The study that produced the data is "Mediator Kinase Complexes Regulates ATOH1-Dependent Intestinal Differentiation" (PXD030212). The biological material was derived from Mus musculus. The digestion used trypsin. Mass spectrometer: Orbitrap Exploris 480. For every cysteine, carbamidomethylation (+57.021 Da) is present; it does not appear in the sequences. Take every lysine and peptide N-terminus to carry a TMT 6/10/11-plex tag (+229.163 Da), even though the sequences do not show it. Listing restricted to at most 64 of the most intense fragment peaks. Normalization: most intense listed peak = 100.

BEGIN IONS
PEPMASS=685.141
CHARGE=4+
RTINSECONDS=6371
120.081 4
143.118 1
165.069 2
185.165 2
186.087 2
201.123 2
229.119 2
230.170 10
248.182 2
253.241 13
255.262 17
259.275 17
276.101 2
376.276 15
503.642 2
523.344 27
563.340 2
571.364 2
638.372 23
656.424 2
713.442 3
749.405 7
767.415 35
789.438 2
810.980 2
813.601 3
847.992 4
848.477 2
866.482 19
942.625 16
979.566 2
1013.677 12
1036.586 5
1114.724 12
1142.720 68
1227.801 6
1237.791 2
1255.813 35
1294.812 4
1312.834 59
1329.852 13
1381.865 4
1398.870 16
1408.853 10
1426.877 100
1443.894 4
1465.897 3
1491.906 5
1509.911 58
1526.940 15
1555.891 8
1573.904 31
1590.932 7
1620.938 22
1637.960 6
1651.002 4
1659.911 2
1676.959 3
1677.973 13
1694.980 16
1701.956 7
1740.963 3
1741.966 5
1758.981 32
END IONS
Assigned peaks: y_1 (376.276), y_2 (523.344), y_3 (638.372), y_4 (767.415), y_5 (866.482), y_6 (979.566), y_7 (1036.586), b_3 (813.601), b_5 (1013.677), b_6 (1142.720), b_7 (1255.813), b_8 (1312.834), b_9 (1426.877), b_10 (1573.904), b_11 (1701.956), b_12 (1758.981), y_4-H2O (749.405), y_5-H2O (848.477), b_7-H2O (1237.791), b_8-H2O (1294.812), b_9-H2O (1408.853), b_10-CH4SO (1509.911), b_10-H2O (1555.891), b_11-CH4SO (1637.960), b_12-CH4SO (1694.980), b_12-H2O (1740.963), b_12-NH3 (1741.966), a_6 (1114.724), a_7 (1227.801), a_9 (1398.870), QG internal (186.087), VE-CO internal (201.123), VE internal (229.119), M[Oxidation]Q internal (276.101), F immonium (120.081), tag ion (230.170)
Leading candidate: LKLEAELGNM[Oxidation]QGLVEDFK (0.99)
Modified residues: oxidation on M10; Theoretical neutral mass: 2736.5340 Da; Intensity explained: 78%; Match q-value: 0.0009; Protein match: Keratin, type II cytoskeletal 8 (Krt8, P11679); Location: 165-182; Protein's organism: Mus musculus